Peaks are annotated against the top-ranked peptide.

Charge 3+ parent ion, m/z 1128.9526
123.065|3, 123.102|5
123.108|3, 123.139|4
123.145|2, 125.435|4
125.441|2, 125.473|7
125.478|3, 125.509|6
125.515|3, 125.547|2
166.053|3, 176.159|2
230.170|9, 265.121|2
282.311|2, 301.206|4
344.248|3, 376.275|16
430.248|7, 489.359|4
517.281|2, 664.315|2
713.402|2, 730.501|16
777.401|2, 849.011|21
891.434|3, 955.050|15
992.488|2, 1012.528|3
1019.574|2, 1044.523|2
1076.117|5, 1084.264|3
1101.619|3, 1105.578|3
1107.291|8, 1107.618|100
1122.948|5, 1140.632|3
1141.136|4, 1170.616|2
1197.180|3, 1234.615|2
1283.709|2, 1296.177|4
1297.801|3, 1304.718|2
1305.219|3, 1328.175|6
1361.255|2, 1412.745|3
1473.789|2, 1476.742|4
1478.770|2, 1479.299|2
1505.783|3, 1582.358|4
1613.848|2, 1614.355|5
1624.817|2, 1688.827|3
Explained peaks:
- 1107.618: parent-CH4SO+++
- 849.011: y13++
- 730.501: y4
- 376.275: y1
- 955.050: y15++
- 230.170: cleaved tag
- 430.248: b2
- 1328.175: b22++
- 1076.117: y17++
- 1122.948: parent-H2O+++
- 1141.136: y18++ iso1
- 1476.742: b11
- 301.206: b1
- 489.359: y2
- 1297.801: y9
- 1305.219: y21++ iso1
- 1412.745: b11-CH4SO
- 1197.180: y19++
- 1105.578: b8
- 1688.827: b13
- 891.434: b6
- 1140.632: y18++
- 1019.574: y16++
- 1234.615: b9
- 517.281: b3
- 777.401: b5
- 1044.523: b17++
- 1361.255: y22++
- 664.315: b4
- 992.488: b7
- 1624.817: b13-CH4SO
- 713.402: b5-CH4SO
- 1170.616: b9-CH4SO
- 1283.709: b10-CH4SO
- 1304.718: y21++
Best candidate: (+229.16)-AESM(+15.99)LNTIEIEPDTAARPELIDQLIK(+229.16)
Est. probability: 0.99
Calculated monoisotopic mass: 3383.8264 Da; Precursor error: +2.8 ppm; Intensity explained: 73%; Bonds covered: 16 of 25; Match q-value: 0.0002; Stretches of unproven order: P12-D13, T14-R17, P18-D22, Q23-L24

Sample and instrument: Derived from Oceanidesulfovibrio marinus. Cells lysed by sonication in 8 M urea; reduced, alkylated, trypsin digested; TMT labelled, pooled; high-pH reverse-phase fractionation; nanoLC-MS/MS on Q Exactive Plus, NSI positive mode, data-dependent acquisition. Sample conditions: run type: fraction series; strain: CS1; material: cells. The peptides result from digestion with trypsin. Fragmentation: HCD; instrument: Q Exactive Plus.